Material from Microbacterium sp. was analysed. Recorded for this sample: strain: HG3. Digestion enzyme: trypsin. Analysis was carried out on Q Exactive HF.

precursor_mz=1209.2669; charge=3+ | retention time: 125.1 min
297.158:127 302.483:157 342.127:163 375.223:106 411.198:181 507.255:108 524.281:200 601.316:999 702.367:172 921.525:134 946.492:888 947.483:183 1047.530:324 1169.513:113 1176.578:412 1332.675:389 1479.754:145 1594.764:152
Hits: {"INPQANLGIGPPITDGFYYDFGVETPFTPEDIK": 0.90}
Modified residues: none | Explained intensity: 91% | Bonds covered: 11 of 32 | Protein: Threonine--tRNA ligase (thrS, A0AAJ5VEB4) | Protein positions: 49-81 | Precursor neutral mass: 3624.779 Da | Residues whose order the peaks leave open: I1-A5, N6-I9, G10-Y19, G22-V23, P26-F27, P29-E30, D31-K33
Assigned peaks:
m/z 601.316: y5
m/z 946.492: y8
m/z 1176.578: y10
m/z 1332.675: y12
m/z 1047.530: y9
m/z 524.281: b5
m/z 411.198: int NPQA
m/z 702.367: y6
m/z 342.127: int PED
m/z 1594.764: y14
m/z 1479.754: y13
m/z 921.525: b9
m/z 297.158: int PQA
m/z 507.255: b5-NH3
m/z 375.223: y3